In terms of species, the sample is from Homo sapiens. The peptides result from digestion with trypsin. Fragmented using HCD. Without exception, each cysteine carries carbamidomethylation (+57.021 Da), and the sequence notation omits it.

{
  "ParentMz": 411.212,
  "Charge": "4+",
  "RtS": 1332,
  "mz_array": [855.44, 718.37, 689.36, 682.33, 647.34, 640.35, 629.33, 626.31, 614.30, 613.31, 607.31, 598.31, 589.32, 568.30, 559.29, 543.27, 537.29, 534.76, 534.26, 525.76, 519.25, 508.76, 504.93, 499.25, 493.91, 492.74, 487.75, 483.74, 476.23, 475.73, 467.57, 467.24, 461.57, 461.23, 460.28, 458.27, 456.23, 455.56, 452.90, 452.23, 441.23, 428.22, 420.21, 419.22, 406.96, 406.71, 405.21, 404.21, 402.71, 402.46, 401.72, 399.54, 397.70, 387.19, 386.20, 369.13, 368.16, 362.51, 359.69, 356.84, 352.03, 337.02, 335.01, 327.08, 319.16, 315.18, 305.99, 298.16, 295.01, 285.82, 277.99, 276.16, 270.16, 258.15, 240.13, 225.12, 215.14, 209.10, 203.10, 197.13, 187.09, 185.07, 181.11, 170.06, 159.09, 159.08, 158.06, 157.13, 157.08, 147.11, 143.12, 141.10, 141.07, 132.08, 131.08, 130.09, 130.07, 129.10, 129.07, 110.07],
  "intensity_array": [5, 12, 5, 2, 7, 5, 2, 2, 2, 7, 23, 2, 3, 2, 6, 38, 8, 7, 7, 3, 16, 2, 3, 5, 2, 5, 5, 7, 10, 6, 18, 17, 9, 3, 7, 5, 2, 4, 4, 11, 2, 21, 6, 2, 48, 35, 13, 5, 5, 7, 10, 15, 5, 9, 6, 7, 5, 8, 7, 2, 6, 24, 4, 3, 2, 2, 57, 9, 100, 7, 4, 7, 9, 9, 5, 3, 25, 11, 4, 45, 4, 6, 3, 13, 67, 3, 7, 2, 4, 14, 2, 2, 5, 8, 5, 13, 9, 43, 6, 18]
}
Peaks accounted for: 110.07 immonium H; 129.10 y1-18; 130.07 y2-17^2; 130.09 y1-17; 147.11 y1; 159.09 immonium W; 181.11 int HA-28; 209.10 int HA; 215.14 a2; 225.12 b2-18; 258.15 y2-18; 276.16 y2; 285.82 y7^3; 315.18 int WK; 359.69 y6^2; 362.51 y9^3; 368.16 int TEH; 386.20 y3-18; 387.19 y3-17; 404.21 y3; 405.21 y10^3; 406.71 precursor-18^4; 406.96 precursor-17^4; 419.22 y7-18^2; 428.22 y7^2; 456.23 b11^3; 467.24 y11^3; 467.57 y11^3 isotope; 483.74 y8-18^2; 492.74 y8^2; 499.25 b12^3; 504.93 y12^3; 519.25 y4; 534.26 y9-18^2; 534.76 y9-17^2; 543.27 y9^2; 598.31 y10-18^2; 607.31 y10^2; 629.33 y5-18; 640.35 b5-18; 647.34 y5; 718.37 y6; 855.44 y7
Best candidate: ELWKTEHAKDQEK
Match probability: 0.99
Alternatives: none
PTMs: none
Chemical formula: C72H112N20O24
Protein: Coiled-coil domain-containing protein 91 (CCDC91, Q7Z6B0)
Neutral mass: 1640.819 Da